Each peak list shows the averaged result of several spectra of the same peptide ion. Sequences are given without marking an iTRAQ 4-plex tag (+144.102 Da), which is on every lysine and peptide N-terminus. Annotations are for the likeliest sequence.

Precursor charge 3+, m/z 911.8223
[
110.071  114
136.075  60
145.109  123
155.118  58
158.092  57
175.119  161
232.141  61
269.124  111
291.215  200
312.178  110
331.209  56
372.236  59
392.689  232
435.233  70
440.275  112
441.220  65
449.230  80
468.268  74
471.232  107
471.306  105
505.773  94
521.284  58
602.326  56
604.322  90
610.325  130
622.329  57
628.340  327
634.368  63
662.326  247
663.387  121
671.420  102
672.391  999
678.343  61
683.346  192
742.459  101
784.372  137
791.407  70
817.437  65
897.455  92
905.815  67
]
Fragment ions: y1 +R = 175.119; y2 +H = 312.178; y3 +E = 441.220; y5 +LE = 683.346; y10^2 = 678.343; b1 +S = 232.141; b2 +V = 331.209; b3 +H = 468.268; b6 +SND = 784.372; b6^2 = 392.689; b7 +I = 897.455; b7^2 = 449.230; b8^2 +I = 505.773; y1-NH3 = 158.092; a3 = 440.275; parent-H2O^3 = 905.815; imm(H) = 110.071; whole tag = 145.109
Sequence: SVHSNDIIIALAGNKNDLEEHR - 99%
Modifications: only the fixed ones
Elemental formula: C111[13C]6H193N35[15N]2O38
Calculated mass: 2732.4449 Da
Intensity explained: 37%
Backbone bonds with an ion: 11 of 21
Order taken from the database: S4-D6, I9-A12, G13-D17, L18-E19

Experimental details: Material from Plasmodium falciparum was analysed. Fragmentation technique: HCD.